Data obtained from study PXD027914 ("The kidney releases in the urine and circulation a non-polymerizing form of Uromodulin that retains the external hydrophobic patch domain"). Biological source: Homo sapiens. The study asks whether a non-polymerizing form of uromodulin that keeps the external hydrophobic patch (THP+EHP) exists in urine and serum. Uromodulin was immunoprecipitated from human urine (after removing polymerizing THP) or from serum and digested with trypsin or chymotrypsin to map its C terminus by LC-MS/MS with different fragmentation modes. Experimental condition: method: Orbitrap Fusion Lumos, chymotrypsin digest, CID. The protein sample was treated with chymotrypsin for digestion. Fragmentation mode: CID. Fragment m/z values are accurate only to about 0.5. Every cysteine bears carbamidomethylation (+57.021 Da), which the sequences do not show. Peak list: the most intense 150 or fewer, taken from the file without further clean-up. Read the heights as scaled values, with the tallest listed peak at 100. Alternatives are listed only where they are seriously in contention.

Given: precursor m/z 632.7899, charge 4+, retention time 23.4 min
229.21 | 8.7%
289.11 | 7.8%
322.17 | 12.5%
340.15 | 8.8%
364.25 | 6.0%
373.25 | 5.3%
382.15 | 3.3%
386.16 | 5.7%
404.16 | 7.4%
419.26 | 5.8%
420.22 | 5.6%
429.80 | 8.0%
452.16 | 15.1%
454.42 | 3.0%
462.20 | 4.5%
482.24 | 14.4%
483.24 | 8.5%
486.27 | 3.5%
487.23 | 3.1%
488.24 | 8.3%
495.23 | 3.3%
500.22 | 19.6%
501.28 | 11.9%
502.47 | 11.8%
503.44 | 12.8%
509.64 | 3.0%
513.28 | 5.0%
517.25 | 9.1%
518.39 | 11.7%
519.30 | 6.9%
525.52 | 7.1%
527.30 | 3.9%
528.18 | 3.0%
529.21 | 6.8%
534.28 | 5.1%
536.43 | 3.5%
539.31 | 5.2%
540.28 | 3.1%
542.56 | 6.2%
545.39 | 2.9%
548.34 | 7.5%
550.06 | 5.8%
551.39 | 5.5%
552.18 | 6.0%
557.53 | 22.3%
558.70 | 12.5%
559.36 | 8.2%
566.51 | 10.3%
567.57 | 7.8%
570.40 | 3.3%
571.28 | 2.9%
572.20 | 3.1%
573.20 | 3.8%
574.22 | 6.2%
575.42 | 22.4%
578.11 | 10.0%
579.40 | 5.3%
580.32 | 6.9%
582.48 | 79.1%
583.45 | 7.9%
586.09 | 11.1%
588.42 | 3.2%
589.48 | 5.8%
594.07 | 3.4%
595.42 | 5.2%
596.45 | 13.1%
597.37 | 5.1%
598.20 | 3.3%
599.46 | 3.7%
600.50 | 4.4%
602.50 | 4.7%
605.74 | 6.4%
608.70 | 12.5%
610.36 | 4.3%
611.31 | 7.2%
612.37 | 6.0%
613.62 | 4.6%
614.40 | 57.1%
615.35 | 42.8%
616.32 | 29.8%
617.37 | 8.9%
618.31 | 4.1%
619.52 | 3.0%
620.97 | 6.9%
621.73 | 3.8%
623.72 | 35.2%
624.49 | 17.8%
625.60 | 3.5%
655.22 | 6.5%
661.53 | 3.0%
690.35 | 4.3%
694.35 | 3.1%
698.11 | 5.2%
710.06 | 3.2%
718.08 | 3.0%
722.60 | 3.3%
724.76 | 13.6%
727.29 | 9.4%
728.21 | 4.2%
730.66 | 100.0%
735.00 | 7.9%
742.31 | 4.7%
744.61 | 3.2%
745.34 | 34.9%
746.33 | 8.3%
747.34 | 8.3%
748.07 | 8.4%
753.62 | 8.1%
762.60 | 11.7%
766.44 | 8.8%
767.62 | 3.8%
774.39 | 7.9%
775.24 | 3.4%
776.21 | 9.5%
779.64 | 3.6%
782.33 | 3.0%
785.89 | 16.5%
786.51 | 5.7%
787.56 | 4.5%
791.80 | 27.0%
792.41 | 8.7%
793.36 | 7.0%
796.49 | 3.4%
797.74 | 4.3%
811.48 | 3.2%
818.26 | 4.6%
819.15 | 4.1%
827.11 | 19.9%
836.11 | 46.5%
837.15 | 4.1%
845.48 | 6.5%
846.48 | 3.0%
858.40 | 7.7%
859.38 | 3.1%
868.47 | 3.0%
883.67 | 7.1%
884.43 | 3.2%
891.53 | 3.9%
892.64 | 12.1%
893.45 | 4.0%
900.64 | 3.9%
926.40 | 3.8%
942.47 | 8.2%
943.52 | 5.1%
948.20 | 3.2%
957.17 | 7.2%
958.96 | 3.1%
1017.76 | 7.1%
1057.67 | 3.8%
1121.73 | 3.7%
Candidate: SDHPEKVNKDDEEFIESNKMH
Estimated confidence: firm
Calculated monoisotopic mass: 2527.1285 Da | Precursor mass error: +0.8 ppm | Bond coverage: 8 of 20 | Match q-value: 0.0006 | Protein match: Ceruloplasmin (CP, P00450) | Location: 939-959 | Taxon: Homo sapiens | Residues whose order the peaks leave open: S1-H3, P4-K6, V7-K9, D10-E13, E16-S17, N18-M20
Marked peaks: 730.66 (y18^3+), 836.11 (b14^2+), 745.34 (y6), 791.80 (b20^3+), 827.11 (b14-H2O^2+), 503.44 (y8^2+), 322.17 (b3-H2O), 892.64 (b15^2+), 518.39 (b9^2+), 762.60 (b13^2+), 776.21 (y19^3+ or b7-NH3), 727.29 (y6-H2O), 340.15 (b3), 746.33 (y6 iso1), 747.34 (y12^2+), 429.80 (y7^2+), 858.40 (y7), 529.21 (y4), 728.21 (y6-H2O iso1), 694.35 (b6), 859.38 (y7 iso1)